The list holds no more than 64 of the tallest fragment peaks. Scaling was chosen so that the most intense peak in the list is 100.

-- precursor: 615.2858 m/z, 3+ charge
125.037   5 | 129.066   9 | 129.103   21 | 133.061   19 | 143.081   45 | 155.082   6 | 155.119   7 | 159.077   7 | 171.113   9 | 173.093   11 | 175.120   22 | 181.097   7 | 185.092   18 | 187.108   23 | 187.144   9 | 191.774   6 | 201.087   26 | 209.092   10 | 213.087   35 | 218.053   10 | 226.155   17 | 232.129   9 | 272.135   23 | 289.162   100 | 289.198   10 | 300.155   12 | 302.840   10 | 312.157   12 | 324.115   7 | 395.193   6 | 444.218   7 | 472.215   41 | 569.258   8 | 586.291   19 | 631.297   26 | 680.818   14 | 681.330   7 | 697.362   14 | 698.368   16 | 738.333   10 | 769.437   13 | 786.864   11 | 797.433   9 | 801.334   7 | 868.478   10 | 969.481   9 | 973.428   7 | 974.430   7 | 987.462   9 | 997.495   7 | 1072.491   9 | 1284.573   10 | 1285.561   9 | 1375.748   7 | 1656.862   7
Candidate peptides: {"AAEPDVGAESVEERDNR": "99%"}
Molecular formula: C73H118N24O32; Error: +0.6 ppm; Bond coverage: 8 of 16; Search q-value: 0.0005
Identified fragments: 143.08 b2, 175.12 y1, 272.14 y2-17, 289.16 y2, 312.16 int(PDV), 569.26 int(PDVGAE), 631.30 y11^2, 680.82 y12^2, 738.33 y13^2, 786.86 y14^2, 801.33 y6-17, 987.46 y8-17, 1284.57 b13

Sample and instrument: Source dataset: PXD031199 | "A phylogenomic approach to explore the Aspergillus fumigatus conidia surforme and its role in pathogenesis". Sample details: material: conidial surface peptides (trypsin shaving); medium: potato dextrose agar. Proteins were cut into peptides with trypsin. Instrument of acquisition: Q Exactive HF.